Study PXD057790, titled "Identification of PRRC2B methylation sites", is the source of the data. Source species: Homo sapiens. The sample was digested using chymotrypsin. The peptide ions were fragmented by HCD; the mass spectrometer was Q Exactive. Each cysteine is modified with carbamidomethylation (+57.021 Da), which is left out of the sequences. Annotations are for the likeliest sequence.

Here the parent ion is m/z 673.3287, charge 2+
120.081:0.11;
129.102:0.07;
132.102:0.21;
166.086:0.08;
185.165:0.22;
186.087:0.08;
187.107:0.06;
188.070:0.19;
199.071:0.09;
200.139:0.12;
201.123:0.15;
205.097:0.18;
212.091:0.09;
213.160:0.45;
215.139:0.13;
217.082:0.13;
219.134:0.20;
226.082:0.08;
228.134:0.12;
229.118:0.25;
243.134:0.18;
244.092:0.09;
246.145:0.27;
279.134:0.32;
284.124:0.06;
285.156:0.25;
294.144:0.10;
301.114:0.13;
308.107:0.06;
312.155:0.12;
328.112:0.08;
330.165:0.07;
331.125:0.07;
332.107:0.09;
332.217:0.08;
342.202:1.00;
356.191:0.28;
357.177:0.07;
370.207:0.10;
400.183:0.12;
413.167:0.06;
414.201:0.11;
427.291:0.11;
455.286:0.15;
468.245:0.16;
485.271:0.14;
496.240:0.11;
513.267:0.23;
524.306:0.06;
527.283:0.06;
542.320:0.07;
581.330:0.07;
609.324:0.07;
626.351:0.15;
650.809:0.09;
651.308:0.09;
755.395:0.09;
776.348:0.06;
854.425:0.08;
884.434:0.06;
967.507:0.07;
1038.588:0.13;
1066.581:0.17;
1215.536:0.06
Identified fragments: a2 = 129.102, y1 = 132.102, y2-18 = 228.134, y2-17 = 229.118, y2 = 246.145, y3-18 = 357.177, b4 = 400.183, a5 = 485.271, b5-17 = 496.240, b5 = 513.267, b6-17 = 609.324, b6 = 626.351, b7 = 755.395, b8 = 884.434
First choice: VGENILEESENL
Confidence: very high
Explained intensity: 22%; Bond coverage: 7 of 11; Measured neutral mass: 1344.643 Da